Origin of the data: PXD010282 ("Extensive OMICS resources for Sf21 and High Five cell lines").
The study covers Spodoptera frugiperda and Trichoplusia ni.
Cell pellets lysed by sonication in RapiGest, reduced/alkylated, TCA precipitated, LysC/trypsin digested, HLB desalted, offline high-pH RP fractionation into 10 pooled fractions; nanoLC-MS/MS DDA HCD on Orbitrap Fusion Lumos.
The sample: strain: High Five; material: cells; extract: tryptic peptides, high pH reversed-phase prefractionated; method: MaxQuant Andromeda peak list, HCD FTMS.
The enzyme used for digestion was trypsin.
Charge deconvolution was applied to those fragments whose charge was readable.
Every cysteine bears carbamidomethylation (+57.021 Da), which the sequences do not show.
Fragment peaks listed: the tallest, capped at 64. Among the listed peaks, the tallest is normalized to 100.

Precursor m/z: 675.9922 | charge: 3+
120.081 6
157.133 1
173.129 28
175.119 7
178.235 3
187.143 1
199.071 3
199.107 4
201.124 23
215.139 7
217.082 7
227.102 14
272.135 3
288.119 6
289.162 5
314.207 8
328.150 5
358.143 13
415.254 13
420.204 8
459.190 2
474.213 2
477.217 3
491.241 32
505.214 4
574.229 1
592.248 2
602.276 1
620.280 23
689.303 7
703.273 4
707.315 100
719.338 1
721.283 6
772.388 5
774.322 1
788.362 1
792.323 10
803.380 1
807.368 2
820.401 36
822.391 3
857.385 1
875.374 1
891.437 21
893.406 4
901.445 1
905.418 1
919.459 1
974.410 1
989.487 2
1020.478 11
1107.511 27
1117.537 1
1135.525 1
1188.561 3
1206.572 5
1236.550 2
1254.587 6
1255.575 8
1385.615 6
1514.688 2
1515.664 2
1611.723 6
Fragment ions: y1 at 175.119, y2 at 289.162, y3 at 420.204, y4 at 491.241, y5 at 620.280, y6 at 707.315, y7 at 820.401, y8 at 891.437, y9 at 1020.478, y10 at 1107.511, y11 at 1254.587, y12 at 1385.615, y14 at 1611.723, b2 at 201.124, b3 at 314.207, b4 at 415.254, b7 at 772.388, b8 at 919.459, b10 at 1135.525, b11 at 1206.572, y2-NH3 at 272.135, y4-NH3 at 474.213, y5-H2O at 602.276, y6-H2O at 689.303, y7-NH3 at 803.380, b8-H2O at 901.445, b10-H2O at 1117.537, b11-H2O at 1188.561, a2 at 173.129, IT-CO internal at 187.143, SE-H2O internal at 199.071, TP internal at 199.107, IT internal at 215.139, SE internal at 217.082, PE internal at 227.102, SEA internal at 288.119, TPE internal at 328.150, PEM internal at 358.143, TPEM internal at 459.190, PEMF internal at 505.214, PEMFS internal at 592.248, PEMFSE internal at 721.283, immonium F at 120.081
Best match: SLITPEMFSEAISEAMNR (confident)
Share of listed intensity explained: 89%
Bond coverage: 15 of 17
From protein: Ubiquitin-like protein 7 (LOC113503372, A0A7E5WJV0)
Protein positions: 292-309
Organism: Trichoplusia ni
Measured neutral mass: 2024.955 Da